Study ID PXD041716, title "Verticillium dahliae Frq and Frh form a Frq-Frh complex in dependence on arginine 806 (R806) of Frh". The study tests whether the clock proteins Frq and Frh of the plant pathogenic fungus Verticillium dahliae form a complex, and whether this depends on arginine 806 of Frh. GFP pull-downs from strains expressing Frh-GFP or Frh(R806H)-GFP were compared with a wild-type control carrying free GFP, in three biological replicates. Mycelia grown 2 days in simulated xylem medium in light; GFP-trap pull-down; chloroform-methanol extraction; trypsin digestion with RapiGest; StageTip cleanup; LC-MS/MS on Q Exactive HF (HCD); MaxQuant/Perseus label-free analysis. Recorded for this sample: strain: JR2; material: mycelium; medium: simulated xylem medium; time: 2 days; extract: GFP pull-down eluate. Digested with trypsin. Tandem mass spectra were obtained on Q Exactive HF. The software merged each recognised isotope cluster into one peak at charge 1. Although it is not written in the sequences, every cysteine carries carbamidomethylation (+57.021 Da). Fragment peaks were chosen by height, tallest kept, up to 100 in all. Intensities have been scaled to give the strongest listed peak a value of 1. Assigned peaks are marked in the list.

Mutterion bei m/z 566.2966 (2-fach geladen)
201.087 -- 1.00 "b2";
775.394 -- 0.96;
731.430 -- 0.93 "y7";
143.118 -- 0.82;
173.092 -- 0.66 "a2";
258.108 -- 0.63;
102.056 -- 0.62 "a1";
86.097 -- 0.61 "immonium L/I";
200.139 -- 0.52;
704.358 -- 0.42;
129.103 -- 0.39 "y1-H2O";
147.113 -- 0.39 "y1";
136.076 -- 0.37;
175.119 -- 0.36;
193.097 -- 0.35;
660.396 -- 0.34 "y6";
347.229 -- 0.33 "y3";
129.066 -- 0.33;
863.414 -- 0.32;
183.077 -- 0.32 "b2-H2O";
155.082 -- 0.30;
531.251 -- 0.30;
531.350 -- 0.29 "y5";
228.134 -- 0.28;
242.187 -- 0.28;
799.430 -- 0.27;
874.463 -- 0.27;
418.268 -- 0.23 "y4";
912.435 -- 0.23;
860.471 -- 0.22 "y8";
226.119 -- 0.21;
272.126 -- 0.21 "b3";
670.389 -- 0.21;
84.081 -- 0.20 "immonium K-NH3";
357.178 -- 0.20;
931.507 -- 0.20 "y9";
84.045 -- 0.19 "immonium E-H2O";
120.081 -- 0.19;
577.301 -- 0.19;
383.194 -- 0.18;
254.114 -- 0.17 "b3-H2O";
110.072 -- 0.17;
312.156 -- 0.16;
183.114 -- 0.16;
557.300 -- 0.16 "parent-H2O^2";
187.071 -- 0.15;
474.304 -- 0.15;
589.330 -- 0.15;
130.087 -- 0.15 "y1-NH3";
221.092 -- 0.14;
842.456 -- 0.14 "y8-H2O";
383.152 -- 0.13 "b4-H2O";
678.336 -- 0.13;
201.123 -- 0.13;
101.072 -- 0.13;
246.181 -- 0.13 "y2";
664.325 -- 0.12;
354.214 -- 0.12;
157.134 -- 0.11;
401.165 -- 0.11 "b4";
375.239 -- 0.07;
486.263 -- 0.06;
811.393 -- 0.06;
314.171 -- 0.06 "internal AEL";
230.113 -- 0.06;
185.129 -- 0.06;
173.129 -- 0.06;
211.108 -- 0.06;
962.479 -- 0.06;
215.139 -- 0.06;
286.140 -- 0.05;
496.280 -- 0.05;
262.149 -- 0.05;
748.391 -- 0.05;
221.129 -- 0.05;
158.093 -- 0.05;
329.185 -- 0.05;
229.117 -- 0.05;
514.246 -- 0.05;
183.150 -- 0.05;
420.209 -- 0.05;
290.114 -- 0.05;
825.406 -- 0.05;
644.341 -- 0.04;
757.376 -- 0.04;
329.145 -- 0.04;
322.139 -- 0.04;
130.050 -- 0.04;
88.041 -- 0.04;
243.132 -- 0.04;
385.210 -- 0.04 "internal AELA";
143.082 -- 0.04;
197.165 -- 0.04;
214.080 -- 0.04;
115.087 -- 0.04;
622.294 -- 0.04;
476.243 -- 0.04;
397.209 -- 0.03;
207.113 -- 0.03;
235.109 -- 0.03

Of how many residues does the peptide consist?
A total of 11 residues.

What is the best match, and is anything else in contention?
  EAAEAELATVK: 99%

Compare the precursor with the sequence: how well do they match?
With a calculated m/z of 566.2982, the error comes to -2.9 ppm.

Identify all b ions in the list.
b2, b3 and b4.